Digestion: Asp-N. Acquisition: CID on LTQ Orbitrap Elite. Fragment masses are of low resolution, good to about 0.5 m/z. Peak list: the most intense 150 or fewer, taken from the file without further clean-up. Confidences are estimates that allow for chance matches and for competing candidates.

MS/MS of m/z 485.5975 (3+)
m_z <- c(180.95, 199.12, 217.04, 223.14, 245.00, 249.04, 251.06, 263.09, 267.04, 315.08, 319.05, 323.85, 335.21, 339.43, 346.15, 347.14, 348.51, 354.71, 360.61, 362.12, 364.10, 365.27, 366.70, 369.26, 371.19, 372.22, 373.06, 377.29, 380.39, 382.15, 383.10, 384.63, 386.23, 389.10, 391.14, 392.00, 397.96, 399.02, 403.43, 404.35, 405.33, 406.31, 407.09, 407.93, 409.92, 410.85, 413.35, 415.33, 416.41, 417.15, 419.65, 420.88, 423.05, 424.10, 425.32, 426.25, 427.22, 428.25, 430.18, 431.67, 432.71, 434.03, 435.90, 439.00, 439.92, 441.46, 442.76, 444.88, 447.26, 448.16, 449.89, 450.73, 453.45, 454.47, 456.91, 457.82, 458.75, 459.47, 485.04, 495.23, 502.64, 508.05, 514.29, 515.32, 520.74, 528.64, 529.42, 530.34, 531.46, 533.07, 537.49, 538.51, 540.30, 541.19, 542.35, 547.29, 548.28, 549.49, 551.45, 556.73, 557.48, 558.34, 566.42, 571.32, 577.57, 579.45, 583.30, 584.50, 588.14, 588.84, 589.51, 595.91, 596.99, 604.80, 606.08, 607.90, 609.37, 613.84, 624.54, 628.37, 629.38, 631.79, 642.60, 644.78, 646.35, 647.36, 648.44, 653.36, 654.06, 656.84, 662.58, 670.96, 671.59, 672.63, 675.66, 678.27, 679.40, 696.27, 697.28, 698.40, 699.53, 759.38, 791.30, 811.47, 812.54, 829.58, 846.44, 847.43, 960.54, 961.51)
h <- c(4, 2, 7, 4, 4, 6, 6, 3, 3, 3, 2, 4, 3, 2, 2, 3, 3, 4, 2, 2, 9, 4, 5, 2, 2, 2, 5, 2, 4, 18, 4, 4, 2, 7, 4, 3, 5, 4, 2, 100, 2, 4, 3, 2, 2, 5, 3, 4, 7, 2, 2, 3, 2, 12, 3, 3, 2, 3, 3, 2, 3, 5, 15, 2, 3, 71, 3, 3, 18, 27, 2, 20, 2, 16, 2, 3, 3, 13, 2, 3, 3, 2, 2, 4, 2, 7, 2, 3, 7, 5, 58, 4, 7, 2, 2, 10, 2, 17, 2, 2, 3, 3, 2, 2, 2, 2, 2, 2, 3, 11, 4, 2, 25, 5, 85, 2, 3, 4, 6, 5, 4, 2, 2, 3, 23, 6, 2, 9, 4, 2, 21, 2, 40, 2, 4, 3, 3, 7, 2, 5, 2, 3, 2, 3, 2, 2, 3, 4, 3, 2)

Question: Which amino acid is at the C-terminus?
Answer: Leucine or isoleucine, i.e. L/I.

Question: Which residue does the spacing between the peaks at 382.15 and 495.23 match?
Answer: Between the peaks lies a gap of 113.08, matching leucine or isoleucine (L/I), for which the residue mass is 113.08.

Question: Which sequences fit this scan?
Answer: DEHINSLVRKML
P(correct): 99%

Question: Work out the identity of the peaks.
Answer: 263.09 = y2; 391.14 = y3; 547.29 = y4; 646.35 = y5; 759.38 = y6; 846.44 = y7; 424.10 = y7(2+); 960.54 = y8; 537.49 = y9(2+); 606.08 = y10(2+); 404.35 = y10(3+); 447.26 = y11(3+); 382.15 = b3; 495.23 = b4; 696.27 = b6; 454.47 = b8(2+); 662.58 = b11(2+); 364.10 = b3-H2O; 653.36 = b11-H2O(2+); 596.99 = b10(2+) or y10-H2O(2+); 383.10 = b3+i; 548.28 = y4+i; 647.36 = y5+i; 697.28 = b6+i; 961.51 = y8+i

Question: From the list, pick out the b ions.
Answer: b3, b4, b6, b8 and b11.